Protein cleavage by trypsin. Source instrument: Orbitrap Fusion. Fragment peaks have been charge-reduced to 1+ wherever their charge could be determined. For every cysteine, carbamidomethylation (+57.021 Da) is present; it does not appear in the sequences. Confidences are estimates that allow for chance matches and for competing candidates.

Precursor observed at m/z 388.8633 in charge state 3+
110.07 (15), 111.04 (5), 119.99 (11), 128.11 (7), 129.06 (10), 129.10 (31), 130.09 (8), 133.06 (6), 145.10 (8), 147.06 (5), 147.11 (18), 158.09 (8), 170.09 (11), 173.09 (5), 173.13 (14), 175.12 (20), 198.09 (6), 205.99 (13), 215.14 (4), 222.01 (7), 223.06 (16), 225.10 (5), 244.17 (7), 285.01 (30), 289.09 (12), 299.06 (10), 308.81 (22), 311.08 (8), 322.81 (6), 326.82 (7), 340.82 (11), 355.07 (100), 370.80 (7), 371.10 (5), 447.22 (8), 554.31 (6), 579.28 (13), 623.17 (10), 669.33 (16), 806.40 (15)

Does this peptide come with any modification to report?
No modifications to list.

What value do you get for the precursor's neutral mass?
A neutral mass of 1163.568 Da follows from (m/z − 1.00728) × 3.

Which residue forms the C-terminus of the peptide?
That is arginine (R).

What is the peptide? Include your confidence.
- VTASHDEHLR [0.99]

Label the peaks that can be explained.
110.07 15 imm(H)
111.04 5 ?
119.99 11 ?
128.11 7 ?
129.06 10 ?
129.10 31 ?
130.09 8 ?
133.06 6 ?
145.10 8 ?
147.06 5 ?
147.11 18 ?
158.09 8 y1-NH3
170.09 11 ?
173.09 5 ?
173.13 14 a2
175.12 20 y1
198.09 6 ?
205.99 13 ?
215.14 4 ?
222.01 7 ?
223.06 16 ?
225.10 5 ?
244.17 7 a3
285.01 30 ?
289.09 12 ?
299.06 10 ?
308.81 22 ?
311.08 8 ?
322.81 6 ?
326.82 7 ?
340.82 11 ?
355.07 100 ?
370.80 7 ?
371.10 5 ?
447.22 8 y7++
554.31 6 y4
579.28 13 ?
623.17 10 ?
669.33 16 y5
806.40 15 y6